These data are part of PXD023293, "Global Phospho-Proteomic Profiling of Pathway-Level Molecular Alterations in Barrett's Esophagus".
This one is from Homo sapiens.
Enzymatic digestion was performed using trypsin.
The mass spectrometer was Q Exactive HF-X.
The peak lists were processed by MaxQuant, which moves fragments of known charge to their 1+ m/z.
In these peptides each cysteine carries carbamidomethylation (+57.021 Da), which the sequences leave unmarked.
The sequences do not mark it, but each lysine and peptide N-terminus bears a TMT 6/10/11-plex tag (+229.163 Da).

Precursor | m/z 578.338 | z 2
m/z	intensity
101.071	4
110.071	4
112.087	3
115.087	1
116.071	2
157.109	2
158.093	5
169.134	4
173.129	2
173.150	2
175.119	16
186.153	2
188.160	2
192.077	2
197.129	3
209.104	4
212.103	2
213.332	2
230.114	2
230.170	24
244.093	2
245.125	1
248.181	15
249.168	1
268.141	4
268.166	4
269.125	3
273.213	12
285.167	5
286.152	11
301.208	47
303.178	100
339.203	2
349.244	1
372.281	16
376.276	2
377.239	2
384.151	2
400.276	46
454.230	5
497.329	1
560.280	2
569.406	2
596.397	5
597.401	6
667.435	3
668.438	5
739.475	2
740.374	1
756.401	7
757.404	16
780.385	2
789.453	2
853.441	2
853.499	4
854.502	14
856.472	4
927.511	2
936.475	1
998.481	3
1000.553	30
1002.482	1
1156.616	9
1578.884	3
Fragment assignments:
303.178	y(2)+
301.208	b(1)+
400.276	b(2)+
230.170	tag ion
372.281	a(2)+
175.119	y(1)+
273.213	a(1)+
286.152	y(2)-NH3+
756.401	y(7)+
285.167	y(2)-H2O+
158.093	y(1)-NH3+
454.230	internal-PVAAD
596.397	b(4)+
101.071	imm. Q
268.166	internal-PVA
853.499	b(7)+
169.134	internal-VP-CO
667.435	b(5)+
197.129	internal-VP
112.087	imm. R-NH3
339.203	internal-PVAA
157.109	y(1)-H2O+
244.093	internal-DQ
560.280	y(5)+
497.329	b(3)+
245.125	y(4)++
Peptide: AVPVAADQR (99%)
Modified residues: only the fixed ones | Calculated mass: 1154.6611 Da | Share of listed intensity explained: 67% | Bonds covered: 7 of 8 | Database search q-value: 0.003 | Source protein: Tenascin-X (TNXB, P22105) | Protein positions: 3492-3500 | Taxon: Homo sapiens | Measured neutral mass: 1154.661 Da